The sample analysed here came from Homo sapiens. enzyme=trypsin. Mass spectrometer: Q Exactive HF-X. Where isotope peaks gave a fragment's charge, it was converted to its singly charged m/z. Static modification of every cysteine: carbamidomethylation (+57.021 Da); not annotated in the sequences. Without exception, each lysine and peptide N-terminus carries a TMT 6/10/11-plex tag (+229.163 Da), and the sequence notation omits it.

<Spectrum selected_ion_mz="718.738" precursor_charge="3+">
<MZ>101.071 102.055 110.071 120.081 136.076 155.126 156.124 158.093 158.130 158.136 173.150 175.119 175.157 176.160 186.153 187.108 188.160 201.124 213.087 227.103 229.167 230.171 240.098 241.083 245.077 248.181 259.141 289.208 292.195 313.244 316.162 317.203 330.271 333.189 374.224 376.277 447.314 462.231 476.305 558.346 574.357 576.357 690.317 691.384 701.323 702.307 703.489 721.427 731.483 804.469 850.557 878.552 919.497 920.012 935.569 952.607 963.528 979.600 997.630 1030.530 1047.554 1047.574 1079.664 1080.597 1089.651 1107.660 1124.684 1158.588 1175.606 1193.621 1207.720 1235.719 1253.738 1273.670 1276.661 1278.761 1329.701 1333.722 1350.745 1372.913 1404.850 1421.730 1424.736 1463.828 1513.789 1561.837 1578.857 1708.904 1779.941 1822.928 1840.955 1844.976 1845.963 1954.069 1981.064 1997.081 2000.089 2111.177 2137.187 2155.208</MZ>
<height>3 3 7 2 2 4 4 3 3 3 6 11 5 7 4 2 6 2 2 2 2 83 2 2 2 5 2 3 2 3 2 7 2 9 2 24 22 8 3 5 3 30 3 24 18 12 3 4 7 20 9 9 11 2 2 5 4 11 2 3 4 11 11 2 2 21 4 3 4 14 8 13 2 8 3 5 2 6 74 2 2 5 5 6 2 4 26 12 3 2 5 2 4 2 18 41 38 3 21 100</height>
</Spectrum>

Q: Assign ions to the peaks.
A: y1 (376.277) | y2 (447.314) | y3 (576.357) | y4 (691.384) | y5 (804.469) | y6 (919.497) | y7 (1047.554) | y8 (1175.606) | y9 (1276.661) | b1 (317.203) | b2 (374.224) | b3 (731.483) | b4 (878.552) | b5 (979.600) | b6 (1107.660) | b7 (1235.719) | b8 (1350.745) | b9 (1463.828) | b10 (1578.857) | y3-H2O (558.346) | y7-NH3 (1030.530) | y8-NH3 (1158.588) | b6-H2O (1089.651) | b8-NH3 (1333.722) | b10-NH3 (1561.837) | a1 (289.208) | a3 (703.489) | a4 (850.557) | a6 (1079.664) | a7 (1207.720) | immonium Q (101.071) | immonium E (102.055) | immonium F (120.081) | whole tag (230.171)

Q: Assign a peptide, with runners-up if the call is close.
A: SGKFTQQDIDEAK
Confidence: 99%

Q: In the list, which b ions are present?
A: b1, b2, b3, b4, b5, b6, b7, b8, b9 and b10.

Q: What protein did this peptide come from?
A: Presequence protease, mitochondrial (PITRM1, Q5JRX3), residues 944 to 956.

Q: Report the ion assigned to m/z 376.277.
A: At m/z 376.277: y1, corresponding to the last residue (K), charge 1+.